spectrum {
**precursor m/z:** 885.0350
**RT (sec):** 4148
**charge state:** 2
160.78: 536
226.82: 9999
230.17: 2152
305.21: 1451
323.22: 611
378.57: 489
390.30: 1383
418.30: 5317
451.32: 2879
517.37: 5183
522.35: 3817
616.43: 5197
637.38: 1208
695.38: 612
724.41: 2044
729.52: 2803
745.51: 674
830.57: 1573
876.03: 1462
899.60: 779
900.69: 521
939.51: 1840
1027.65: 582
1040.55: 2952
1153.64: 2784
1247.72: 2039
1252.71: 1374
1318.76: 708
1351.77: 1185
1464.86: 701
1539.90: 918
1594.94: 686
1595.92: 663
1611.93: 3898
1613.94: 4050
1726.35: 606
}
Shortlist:
1) [TMTpro]-LVVLTSQSDAK[TMTpro] | 99%
Theoretical neutral mass: 1768.0591 Da
Precursor mass error: -2.1 ppm
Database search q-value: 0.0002
Protein's organism: Bdellovibrio bacteriovorus
Measured neutral mass: 1768.055 Da
Stretches of unproven order: S6-Q7
What each peak is:
451.32,y1
522.35,y2
637.38,y3
724.41,y4
939.51,y6
1040.55,y7
1153.64,y8
1252.71,y9
1351.77,y10
418.30,b1
517.37,b2
616.43,b3
729.52,b4
830.57,b5
1247.72,b9
1318.76,b10
1027.65,b7-H2O
390.30,a1
876.03,p-H2O++
305.21,whole tag

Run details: This one is from Bdellovibrio bacteriovorus HD100. Sample conditions: strain: HD100 and K-12 MG1655; material: cell pellet; genotype: wild type; medium: Ca/HEPES buffer. The protein sample was treated with trypsin for digestion. Source instrument: Orbitrap Fusion Lumos.